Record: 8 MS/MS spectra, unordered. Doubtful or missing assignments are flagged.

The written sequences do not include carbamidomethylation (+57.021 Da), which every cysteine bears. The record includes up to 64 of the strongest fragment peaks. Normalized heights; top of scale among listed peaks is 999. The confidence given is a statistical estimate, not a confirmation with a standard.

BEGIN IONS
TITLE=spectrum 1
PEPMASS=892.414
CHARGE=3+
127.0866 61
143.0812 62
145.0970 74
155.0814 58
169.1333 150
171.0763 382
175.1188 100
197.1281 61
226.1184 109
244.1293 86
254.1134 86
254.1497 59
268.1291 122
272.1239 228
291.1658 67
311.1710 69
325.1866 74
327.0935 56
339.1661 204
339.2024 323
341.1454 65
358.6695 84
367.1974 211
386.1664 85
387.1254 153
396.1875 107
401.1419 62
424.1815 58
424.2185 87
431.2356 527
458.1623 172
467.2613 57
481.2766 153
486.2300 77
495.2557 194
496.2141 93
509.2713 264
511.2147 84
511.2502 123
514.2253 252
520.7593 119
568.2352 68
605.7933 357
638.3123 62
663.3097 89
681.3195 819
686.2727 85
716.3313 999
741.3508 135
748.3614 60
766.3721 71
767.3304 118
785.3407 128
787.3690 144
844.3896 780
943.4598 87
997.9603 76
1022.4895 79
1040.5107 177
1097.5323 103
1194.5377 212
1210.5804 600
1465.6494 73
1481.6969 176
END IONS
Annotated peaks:
m/z 175.12: y1
m/z 431.24: y4
m/z 716.33: y7
m/z 358.67: y7²⁺
m/z 787.37: y8
m/z 844.39: y9
m/z 943.46: y10
m/z 1040.51: y11
m/z 520.76: y11²⁺
m/z 1097.53: y12
m/z 1210.58: y13
m/z 605.79: y13²⁺
m/z 1481.70: y16
m/z 741.35: y16²⁺
m/z 997.96: y22²⁺
m/z 511.21: b6
m/z 568.24: b7
m/z 681.32: b8
m/z 1194.54: b14
m/z 1465.65: b17
m/z 663.31: b8-H2O
m/z 127.09: internal-GP-CO
m/z 143.08: internal-P[Oxidation]G-CO
m/z 155.08: internal-GP
m/z 169.13: internal-PV-CO
m/z 171.08: internal-P[Oxidation]G
m/z 197.13: internal-PV
m/z 226.12: internal-GPA
m/z 254.11: internal-P[Oxidation]GT-H2O
m/z 254.15: internal-GPV
m/z 268.13: internal-P[Oxidation]GP
m/z 272.12: internal-P[Oxidation]GT
m/z 311.17: internal-GPVG
m/z 325.19: internal-PVGA
m/z 339.17: internal-P[Oxidation]GPA
m/z 339.20: internal-PAGL
m/z 367.20: internal-P[Oxidation]GPV
m/z 386.17: internal-P[Oxidation]GSQ
m/z 396.19: internal-P[Oxidation]GPAG
m/z 424.22: internal-P[Oxidation]GPVG
m/z 495.26: internal-P[Oxidation]GPVGA
m/z 509.27: internal-P[Oxidation]GPAGL
m/z 514.23: internal-P[Oxidation]GSQGA
Sequence: GDP[Oxidation]GPAGLP[Oxidation]GSQGAP[Oxidation]GTP[Oxidation]GPVGAP[Oxidation]GDAGQR, probability 30%
Neutral mass: 2674.220 Da

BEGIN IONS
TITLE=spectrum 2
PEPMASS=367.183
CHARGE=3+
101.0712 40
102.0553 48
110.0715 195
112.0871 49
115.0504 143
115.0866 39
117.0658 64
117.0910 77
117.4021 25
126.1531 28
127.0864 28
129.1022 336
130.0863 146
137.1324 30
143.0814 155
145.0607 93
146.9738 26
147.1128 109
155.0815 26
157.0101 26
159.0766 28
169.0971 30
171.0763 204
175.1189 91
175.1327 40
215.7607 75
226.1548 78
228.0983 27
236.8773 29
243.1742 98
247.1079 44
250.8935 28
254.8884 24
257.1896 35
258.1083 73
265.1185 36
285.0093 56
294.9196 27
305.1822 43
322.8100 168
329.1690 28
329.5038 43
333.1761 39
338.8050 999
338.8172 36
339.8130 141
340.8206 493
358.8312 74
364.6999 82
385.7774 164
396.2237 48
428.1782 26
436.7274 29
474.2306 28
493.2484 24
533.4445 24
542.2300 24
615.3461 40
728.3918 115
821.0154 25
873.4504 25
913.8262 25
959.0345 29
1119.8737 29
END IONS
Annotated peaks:
m/z 147.11: y1
m/z 333.18: y3
m/z 615.35: y6
m/z 728.39: y7
m/z 364.70: y7²⁺
m/z 436.73: y9²⁺
m/z 493.25: y10²⁺
m/z 329.17: y10³⁺
m/z 115.05: b2
m/z 228.10: b3
m/z 129.10: y1-H2O
m/z 130.09: y1-NH3
m/z 102.06: imm(E)
Sequence: GGP[Oxidation]GSP[Oxidation]GPKGEK, probability 40%
Neutral mass: 1098.527 Da

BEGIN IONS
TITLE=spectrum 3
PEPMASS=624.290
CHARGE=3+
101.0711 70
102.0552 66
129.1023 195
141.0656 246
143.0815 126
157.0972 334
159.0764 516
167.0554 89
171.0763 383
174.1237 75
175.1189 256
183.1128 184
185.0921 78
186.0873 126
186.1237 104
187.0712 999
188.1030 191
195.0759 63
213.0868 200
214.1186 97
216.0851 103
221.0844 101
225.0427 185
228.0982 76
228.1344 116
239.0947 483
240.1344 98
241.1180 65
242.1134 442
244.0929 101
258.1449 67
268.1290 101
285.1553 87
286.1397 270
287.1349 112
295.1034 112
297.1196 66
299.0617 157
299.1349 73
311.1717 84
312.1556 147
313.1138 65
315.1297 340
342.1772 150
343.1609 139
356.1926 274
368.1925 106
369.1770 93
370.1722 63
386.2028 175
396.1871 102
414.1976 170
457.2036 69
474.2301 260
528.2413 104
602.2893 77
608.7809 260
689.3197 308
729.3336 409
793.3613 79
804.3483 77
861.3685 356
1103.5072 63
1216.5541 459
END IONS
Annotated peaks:
m/z 175.12: y1
m/z 474.23: y4
m/z 602.29: y6
m/z 689.32: y7
m/z 804.35: y8
m/z 861.37: y9
m/z 1103.51: y12
m/z 1216.55: y13
m/z 608.78: y13²⁺
m/z 729.33: y16²⁺
m/z 793.36: y18²⁺
m/z 187.07: b2
m/z 286.14: b3
m/z 343.16: b4
m/z 414.20: b5
m/z 287.13: y2-NH3
m/z 457.20: y4-NH3
m/z 528.24: y5-NH3
m/z 268.13: b3-H2O
m/z 396.19: b5-H2O
m/z 159.08: a2
m/z 258.14: a3
m/z 386.20: a5
m/z 129.10: internal-VG-CO
m/z 143.08: internal-P[Oxidation]G-CO
m/z 157.10: internal-VG
m/z 171.08: internal-P[Oxidation]G
m/z 185.09: internal-AP[Oxidation]
m/z 186.12: internal-GK
m/z 228.10: internal-P[Oxidation]GG
m/z 228.13: internal-VGA
m/z 242.11: internal-GAP[Oxidation]
m/z 299.13: internal-GAP[Oxidation]G
m/z 356.19: internal-P[Oxidation]GGK
m/z 102.06: imm(E)
Sequence: GEVGAP[Oxidation]GAP[Oxidation]GGKGDSGAP[Oxidation]GER, probability 70%
Neutral mass: 1869.848 Da

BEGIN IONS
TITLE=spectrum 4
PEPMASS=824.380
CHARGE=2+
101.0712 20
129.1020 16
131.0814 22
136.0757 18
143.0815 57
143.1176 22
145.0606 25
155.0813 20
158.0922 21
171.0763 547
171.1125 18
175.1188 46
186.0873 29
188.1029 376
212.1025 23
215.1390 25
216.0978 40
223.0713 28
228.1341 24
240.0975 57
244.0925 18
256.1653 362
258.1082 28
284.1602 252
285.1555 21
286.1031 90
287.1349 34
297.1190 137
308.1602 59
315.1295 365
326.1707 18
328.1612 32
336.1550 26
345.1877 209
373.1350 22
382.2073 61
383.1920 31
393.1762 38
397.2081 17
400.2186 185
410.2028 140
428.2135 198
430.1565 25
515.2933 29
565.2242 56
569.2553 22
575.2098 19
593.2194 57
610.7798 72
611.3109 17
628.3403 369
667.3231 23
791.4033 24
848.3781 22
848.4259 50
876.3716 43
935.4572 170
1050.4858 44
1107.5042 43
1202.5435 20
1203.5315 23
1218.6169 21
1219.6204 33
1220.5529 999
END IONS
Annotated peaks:
m/z 175.12: y1
m/z 345.19: y3
m/z 515.29: y5
m/z 628.34: y6
m/z 791.40: y7
m/z 848.43: y8
m/z 935.46: y9
m/z 1050.49: y10
m/z 1107.50: y11
m/z 1220.55: y12
m/z 610.78: y12²⁺
m/z 667.32: y13²⁺
m/z 145.06: b2
m/z 258.11: b3
m/z 315.13: b4
m/z 428.21: b5
m/z 158.09: y1-NH3
m/z 328.16: y3-NH3
m/z 611.31: y6-NH3
m/z 1202.54: y12-H2O
m/z 1203.53: y12-NH3
m/z 240.10: b3-H2O
m/z 297.12: b4-H2O
m/z 410.20: b5-H2O
m/z 287.13: a4
m/z 400.22: a5
m/z 143.08: internal-P[Oxidation]G-CO
m/z 143.12: internal-GI-CO
m/z 171.08: internal-P[Oxidation]G
m/z 171.11: internal-GI
m/z 284.16: internal-P[Oxidation]GI
m/z 286.10: internal-P[Oxidation]GD
m/z 373.14: internal-P[Oxidation]GDS
m/z 397.21: internal-P[Oxidation]GIP[Oxidation]
m/z 430.16: internal-P[Oxidation]GDSG
m/z 569.26: internal-P[Oxidation]GIP[Oxidation]GD
m/z 593.22: internal-P[Oxidation]GDSGY
m/z 136.08: imm(Y)
Sequence: GSP[Oxidation]GIP[Oxidation]GDSGYP[Oxidation]GLP[Oxidation]GR, probability 75%
Neutral mass: 1646.745 Da

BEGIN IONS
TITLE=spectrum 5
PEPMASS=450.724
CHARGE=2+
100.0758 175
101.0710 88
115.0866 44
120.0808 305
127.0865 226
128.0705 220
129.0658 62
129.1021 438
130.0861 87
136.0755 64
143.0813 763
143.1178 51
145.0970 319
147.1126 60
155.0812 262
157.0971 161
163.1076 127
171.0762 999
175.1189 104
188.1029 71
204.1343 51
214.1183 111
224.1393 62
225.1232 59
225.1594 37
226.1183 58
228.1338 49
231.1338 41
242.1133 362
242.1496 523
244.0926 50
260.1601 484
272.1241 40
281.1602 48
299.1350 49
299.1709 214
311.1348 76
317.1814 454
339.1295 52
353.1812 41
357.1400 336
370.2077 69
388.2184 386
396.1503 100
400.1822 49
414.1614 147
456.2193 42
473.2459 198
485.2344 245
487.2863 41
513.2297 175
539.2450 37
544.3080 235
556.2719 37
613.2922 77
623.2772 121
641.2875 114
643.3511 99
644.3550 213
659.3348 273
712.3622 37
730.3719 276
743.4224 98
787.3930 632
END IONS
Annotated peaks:
m/z 147.11: y1
m/z 260.16: y2
m/z 317.18: y3
m/z 388.22: y4
m/z 513.23: b4
m/z 641.29: b6
m/z 129.10: y1-H2O
m/z 130.09: y1-NH3
m/z 242.15: y2-H2O
m/z 299.17: y3-H2O
m/z 370.21: y4-H2O
m/z 623.28: b6-H2O
m/z 136.08: imm(Y)
Sequence: VYYSAGP[Oxidation]K, probability 20%; AAGSEPPSGK, probability 5%
More than one peptide fits the precursor and some of the fragments.
Neutral mass: 899.433 Da

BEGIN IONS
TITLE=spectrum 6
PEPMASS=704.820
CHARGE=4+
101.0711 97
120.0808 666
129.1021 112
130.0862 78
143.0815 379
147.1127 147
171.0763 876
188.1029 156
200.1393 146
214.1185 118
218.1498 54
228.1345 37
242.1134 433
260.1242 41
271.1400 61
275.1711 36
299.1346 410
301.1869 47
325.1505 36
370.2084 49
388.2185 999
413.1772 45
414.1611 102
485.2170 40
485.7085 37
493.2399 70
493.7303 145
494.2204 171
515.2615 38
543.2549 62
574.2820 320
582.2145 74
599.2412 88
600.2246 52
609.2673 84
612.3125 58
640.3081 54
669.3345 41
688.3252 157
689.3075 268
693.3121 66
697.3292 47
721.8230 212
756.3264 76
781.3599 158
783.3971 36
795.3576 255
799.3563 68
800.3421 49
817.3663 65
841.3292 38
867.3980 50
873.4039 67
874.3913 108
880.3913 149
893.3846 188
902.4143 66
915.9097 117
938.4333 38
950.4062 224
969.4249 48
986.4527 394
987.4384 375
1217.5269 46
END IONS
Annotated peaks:
m/z 147.11: y1
m/z 218.15: y2
m/z 275.17: y3
m/z 388.22: y4
m/z 574.28: y6
m/z 688.33: y7
m/z 873.40: y9
m/z 986.45: y10
m/z 493.73: y10²⁺
m/z 414.16: b5
m/z 756.33: b8
m/z 893.38: b9
m/z 950.41: b10
m/z 1217.53: b13
m/z 609.27: b13²⁺
m/z 693.31: b15²⁺
m/z 721.82: b16²⁺
m/z 795.36: b17²⁺
m/z 880.39: b19²⁺
m/z 915.91: b20²⁺
m/z 129.10: y1-H2O
m/z 130.09: y1-NH3
m/z 200.14: y2-H2O
m/z 370.21: y4-H2O
m/z 799.36: y8-NH3
m/z 969.42: y10-NH3
m/z 485.22: y10-NH3²⁺
m/z 143.08: internal-GP[Oxidation]-CO
m/z 171.08: internal-GP[Oxidation]
m/z 242.11: internal-P[Oxidation]GA
m/z 299.13: internal-P[Oxidation]GQ
m/z 325.15: internal-GPP[Oxidation]G
m/z 413.18: internal-P[Oxidation]GQN
m/z 493.24: internal-PP[Oxidation]GPAG
m/z 543.25: internal-P[Oxidation]GPAGF
m/z 599.24: internal-P[Oxidation]GQNGE
m/z 101.07: imm(Q)
m/z 120.08: imm(F)
Sequence: GGP[Oxidation]GERGEHGPP[Oxidation]GPAGFP[Oxidation]GAP[Oxidation]GQNGEP[Oxidation]GAK, probability 65%
Neutral mass: 2815.251 Da

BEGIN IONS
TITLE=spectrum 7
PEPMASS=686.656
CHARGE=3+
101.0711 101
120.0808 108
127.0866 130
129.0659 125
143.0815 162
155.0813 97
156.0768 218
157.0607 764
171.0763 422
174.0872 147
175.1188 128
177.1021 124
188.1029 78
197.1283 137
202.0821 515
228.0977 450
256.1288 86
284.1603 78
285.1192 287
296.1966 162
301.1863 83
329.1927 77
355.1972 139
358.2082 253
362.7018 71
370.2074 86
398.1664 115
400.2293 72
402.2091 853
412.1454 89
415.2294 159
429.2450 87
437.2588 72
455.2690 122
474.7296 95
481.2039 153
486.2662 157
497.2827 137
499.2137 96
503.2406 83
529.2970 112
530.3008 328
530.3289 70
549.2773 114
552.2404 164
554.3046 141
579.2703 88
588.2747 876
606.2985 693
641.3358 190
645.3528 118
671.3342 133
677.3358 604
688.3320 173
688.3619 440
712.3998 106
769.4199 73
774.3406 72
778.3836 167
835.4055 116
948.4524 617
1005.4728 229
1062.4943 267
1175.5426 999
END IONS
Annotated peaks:
m/z 175.12: y1
m/z 329.19: y3
m/z 400.23: y4
m/z 497.28: y5
m/z 554.30: y6
m/z 641.34: y7
m/z 155.08: b2
m/z 127.09: a2
m/z 101.07: imm(Q)
Sequence: GPPGSPGSPGEQGPSGASGPAGPR, probability 90%
Mods: none; Formula: C85H132N28O32; Bond coverage: 7 of 23; Neutral mass: 2056.946 Da

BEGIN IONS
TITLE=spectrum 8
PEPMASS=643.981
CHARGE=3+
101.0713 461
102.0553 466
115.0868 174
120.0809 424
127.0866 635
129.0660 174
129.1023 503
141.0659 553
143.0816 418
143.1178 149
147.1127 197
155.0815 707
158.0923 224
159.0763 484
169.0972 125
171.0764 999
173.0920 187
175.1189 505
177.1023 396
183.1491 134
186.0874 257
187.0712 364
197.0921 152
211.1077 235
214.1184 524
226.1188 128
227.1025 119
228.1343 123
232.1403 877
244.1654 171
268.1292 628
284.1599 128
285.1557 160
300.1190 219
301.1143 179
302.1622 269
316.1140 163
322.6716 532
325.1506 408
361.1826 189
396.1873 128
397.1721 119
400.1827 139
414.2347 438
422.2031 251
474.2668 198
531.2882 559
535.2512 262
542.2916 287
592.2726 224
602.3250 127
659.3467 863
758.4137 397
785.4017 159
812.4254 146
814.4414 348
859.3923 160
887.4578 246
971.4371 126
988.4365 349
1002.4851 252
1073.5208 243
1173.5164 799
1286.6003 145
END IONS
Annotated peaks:
m/z 175.12: y1
m/z 232.14: y2
m/z 361.18: y3
m/z 474.27: y4
m/z 531.29: y5
m/z 322.67: y6²⁺
m/z 814.44: y8
m/z 171.08: b2
m/z 268.13: b3
m/z 325.15: b4
m/z 422.20: b5
m/z 535.25: b6
m/z 592.27: b7
m/z 859.39: b10
m/z 988.44: b11
m/z 1173.52: b13
m/z 1286.60: b14
m/z 158.09: y1-NH3
m/z 143.08: a2
m/z 284.16: internal-GLP[Oxidation]
m/z 300.12: internal-P[Oxidation]GE
m/z 397.17: internal-PP[Oxidation]GE
m/z 101.07: imm(Q)
m/z 102.06: imm(E)
Sequence: GP[Oxidation]PGPP[Oxidation]GPP[Oxidation]GEQGLP[Oxidation]GIEGR, probability 45%; GPP[Oxidation]GPP[Oxidation]GPP[Oxidation]GEQGLP[Oxidation]GLEGR, probability 25%
Neutral mass: 1928.921 Da

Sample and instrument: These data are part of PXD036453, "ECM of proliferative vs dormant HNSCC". The study's record names Homo sapiens and Mus musculus. Tumors mechanically disrupted, decellularized by sequential buffer extraction (CNCS kit) to enrich insoluble ECM; reduced (DTT), alkylated, PNGaseF-deglycosylated, Lys-C/trypsin digested, desalted; label-free LC-MS/MS on Orbitrap. Proteins were digested with trypsin. The instrument used was LTQ Orbitrap Velos.